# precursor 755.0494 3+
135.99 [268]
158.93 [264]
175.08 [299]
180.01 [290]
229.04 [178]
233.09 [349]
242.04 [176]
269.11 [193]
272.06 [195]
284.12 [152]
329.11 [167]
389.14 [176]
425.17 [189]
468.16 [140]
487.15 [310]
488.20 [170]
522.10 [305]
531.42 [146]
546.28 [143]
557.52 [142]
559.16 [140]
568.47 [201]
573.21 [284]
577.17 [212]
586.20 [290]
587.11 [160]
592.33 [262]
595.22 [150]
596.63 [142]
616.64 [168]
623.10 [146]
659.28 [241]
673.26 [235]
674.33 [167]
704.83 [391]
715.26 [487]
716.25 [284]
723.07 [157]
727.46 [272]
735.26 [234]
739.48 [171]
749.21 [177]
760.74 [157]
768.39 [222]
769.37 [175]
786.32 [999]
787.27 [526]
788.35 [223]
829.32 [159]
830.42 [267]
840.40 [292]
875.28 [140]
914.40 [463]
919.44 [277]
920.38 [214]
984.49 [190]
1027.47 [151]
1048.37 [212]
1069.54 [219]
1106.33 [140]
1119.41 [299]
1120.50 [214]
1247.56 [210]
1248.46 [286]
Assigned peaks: 175.08 [y1 +R], 272.06 [y2 +P], 487.15 [y4 +SQ], 586.20 [y5 +V], 715.26 [y6 +E], 786.32 [y7 +A], 914.40 [y8 +Q], 1027.47 [y9 +L], 573.21 [b5], 739.48 [b13 2+], 468.16 [b4-H2O], 830.42 [b15-H2O 2+], 749.21 [prec-H2O 3+], 716.25 [y6 isotope], 787.27 [y7 isotope]
Peptide call: EDKLSTFFGPNLQAEVSQPR [99%]
Modified residues: none
Elemental formula: C100H155N27O33
Mass error: -0.7 ppm
Explained intensity: 33%
Bonds covered: 9 of 19
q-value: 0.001
Taxon: Trichodesmium erythraeum
Order taken from the database: E1-S5, T6-N11, S17-Q18

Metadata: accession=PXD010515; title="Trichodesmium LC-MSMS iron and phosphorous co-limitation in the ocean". Taxonomy: Trichodesmium erythraeum IMS101. Experimental condition: strain: IMS101. Cleavage enzyme: trypsin. The spectra were recorded on Orbitrap Fusion. Fragments were measured at unit resolution, so match them within 0.5 m/z.